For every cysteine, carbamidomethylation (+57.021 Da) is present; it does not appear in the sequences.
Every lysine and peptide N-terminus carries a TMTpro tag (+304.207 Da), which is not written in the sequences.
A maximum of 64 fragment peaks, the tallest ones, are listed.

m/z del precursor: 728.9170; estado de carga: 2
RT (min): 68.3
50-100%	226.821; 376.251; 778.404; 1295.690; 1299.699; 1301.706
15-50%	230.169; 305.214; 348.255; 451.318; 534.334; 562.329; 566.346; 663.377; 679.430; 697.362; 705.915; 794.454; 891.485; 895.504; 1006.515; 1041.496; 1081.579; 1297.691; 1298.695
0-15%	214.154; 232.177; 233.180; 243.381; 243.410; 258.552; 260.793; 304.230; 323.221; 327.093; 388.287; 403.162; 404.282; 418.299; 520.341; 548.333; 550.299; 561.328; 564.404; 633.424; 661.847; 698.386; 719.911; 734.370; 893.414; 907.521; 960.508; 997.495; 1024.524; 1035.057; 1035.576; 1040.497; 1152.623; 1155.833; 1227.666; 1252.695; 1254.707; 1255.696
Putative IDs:
#1 AWTDIS(+27.99)K (0.90)
Molecular formula: C54[13C]14H107N11[15N]4O19; Monoisotopic mass: 1455.8219 Da; Mass error: -1.7 ppm; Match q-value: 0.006; Protein: Small ribosomal subunit protein bS1 (rpsA, Q6MP05); Location: 128-134; Precursor neutral mass: 1455.819 Da
Assigned peaks: [(305.214, "tag ion"), (348.255, "a1"), (376.251, "b1"), (403.162, "int(WTD)"), (451.318, "y1"), (534.334, "a2"), (548.333, "y2-H2O"), (562.329, "b2"), (566.346, "y2"), (663.377, "b3"), (679.430, "y3"), (719.911, "parent-H2O(2+)"), (778.404, "b4"), (794.454, "y4"), (891.485, "b5"), (895.504, "y5"), (1006.515, "b6"), (1081.579, "y6")]

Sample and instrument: Digested with trypsin. Source instrument: Orbitrap Fusion Lumos.